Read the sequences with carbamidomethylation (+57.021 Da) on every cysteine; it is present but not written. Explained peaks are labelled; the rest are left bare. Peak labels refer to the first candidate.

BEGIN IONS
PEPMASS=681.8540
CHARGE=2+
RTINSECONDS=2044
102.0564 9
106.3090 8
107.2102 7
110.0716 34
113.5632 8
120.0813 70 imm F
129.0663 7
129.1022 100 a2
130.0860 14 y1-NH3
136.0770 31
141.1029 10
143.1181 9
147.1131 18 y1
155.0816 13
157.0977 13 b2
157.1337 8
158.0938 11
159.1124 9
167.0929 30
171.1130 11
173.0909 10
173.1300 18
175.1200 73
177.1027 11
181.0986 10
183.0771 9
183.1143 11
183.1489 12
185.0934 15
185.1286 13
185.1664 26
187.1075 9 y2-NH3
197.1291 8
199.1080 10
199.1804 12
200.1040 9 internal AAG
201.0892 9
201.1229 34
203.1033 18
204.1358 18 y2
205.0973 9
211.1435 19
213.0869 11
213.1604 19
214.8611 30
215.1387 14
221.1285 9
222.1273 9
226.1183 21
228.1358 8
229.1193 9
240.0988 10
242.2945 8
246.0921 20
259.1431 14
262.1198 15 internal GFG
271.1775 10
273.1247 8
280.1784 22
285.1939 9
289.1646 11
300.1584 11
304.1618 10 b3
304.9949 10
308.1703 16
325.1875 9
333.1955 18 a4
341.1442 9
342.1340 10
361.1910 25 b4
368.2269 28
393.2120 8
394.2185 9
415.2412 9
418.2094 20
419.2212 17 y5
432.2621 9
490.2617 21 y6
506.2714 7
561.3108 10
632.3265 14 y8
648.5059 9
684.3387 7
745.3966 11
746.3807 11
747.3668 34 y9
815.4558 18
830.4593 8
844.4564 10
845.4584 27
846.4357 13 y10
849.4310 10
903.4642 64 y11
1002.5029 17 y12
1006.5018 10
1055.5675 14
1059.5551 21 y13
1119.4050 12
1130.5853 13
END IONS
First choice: VGFGVGVDAAAGSAGK
Certainty: high, 99%
Molecular formula: C59H95N17O20
Explained intensity: 32%
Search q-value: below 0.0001
Observed mass: 1361.693 Da
Order taken from the database: V1-G2, G12-A14

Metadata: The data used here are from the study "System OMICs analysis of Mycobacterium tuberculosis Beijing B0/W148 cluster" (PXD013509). Sample: Mycobacterium tuberculosis. The sample: material: cells; medium: Middlebrook 7H9 with OADC; extract: whole-cell lysate, in-gel trypsin digest. The peptides result from digestion with trypsin. Data acquired on Q Exactive.